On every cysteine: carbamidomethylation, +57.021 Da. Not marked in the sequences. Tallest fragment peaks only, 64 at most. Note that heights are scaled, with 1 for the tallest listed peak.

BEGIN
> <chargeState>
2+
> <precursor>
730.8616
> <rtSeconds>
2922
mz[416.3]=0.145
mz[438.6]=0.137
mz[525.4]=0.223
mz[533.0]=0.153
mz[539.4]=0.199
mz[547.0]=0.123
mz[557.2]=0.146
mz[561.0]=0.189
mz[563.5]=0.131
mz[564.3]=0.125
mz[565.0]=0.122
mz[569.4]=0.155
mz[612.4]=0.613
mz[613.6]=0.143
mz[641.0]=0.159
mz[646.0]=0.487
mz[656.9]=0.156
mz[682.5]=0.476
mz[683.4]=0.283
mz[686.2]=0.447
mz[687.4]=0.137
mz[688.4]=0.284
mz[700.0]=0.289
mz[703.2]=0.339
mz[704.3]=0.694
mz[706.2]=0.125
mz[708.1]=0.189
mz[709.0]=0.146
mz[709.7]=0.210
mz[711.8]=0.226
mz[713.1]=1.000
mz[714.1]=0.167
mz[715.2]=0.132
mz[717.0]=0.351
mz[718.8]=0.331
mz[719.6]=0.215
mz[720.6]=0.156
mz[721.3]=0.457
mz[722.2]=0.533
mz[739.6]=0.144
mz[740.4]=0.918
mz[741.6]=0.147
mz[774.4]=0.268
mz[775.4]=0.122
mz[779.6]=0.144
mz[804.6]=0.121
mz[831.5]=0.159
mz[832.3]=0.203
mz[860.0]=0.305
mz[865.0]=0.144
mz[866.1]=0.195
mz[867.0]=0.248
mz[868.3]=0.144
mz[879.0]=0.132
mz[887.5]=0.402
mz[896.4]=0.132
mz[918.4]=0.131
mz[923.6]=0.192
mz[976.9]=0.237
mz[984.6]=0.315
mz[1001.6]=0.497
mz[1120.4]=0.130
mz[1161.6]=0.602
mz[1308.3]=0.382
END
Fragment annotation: 525.4 [y5], 612.4 [y6], 683.4 [y7], 740.4 [y8], 887.5 [y9], 1001.6 [y10], 1161.6 [y11], 646.0 [y12^2], 721.3 [b6], 557.2 [b5-NH3], 704.3 [b6-NH3], 832.3 [b8-NH3], 918.4 [b9-H2O], 722.2 [precursor-H2O^2], 741.6 [y8 isotope]
Matches:
- GLECNFGASSTALK[+6.0201] | firm
Formula: C55[13C]6H99N17O22S
Theoretical neutral mass: 1459.7073 Da
Bonds covered: 8 of 13
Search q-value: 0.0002
Taxon: Mus musculus
Observed mass: 1459.709 Da

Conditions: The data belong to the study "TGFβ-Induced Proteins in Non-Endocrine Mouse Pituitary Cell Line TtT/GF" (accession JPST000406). The sample was taken from Mus musculus. Sample details: strain: TtT/GF; material: cultured cells; silac mix: vehicle (light) and TGFβ (heavy); fraction: fraction 13. The proteins were cleaved with trypsin. Note that the instrument was LTQ Orbitrap. Fragment masses are of low resolution, good to about 0.5 m/z.